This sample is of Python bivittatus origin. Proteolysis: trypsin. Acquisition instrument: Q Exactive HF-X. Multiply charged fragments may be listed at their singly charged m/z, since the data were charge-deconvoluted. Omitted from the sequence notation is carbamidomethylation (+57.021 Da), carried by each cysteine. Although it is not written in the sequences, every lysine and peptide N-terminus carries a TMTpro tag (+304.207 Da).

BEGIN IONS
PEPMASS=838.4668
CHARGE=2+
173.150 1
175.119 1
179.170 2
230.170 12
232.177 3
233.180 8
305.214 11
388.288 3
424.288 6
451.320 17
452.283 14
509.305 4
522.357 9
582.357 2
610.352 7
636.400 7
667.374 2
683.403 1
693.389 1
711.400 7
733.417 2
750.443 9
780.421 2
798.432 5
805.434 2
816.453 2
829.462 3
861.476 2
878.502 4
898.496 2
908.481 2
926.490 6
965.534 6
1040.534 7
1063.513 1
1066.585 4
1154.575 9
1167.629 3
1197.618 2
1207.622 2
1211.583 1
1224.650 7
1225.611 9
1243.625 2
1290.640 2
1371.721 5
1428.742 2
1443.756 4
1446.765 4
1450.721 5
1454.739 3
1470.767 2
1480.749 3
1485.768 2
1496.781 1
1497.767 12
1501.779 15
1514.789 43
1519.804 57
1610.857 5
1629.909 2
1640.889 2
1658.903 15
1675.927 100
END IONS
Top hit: FGTTSQNNAK
Est. probability: 0.99
Precursor mass error: +0.2 ppm; Explained intensity: 54%; Backbone bonds with an ion: 9 of 9; Protein match: Malate dehydrogenase (MDH2, A0A9F2WB68); Residues: 17-26; Peptide ends: one end was not made by the enzyme; Order not shown by the fragments: none
Fragment ions: cleaved tag (305.214); a1 (424.288); y1 (451.320); b1 (452.283); b2 (509.305); y2 (522.357); a3 (582.357); b3 (610.352); y3 (636.400); a4 (683.403); b4-18 (693.389); b4 (711.400); y4-17 (733.417); y4 (750.443); b5-18 (780.421); b5 (798.432); parent-18^2+ (829.462); y5-17 (861.476); y5 (878.502); a6 (898.496); b6-18 (908.481); b6 (926.490); y6 (965.534); b7 (1040.534); y7 (1066.585); b8 (1154.575); y8 (1167.629); a9 (1197.618); y9 (1224.650); b9 (1225.611); parent (1675.927)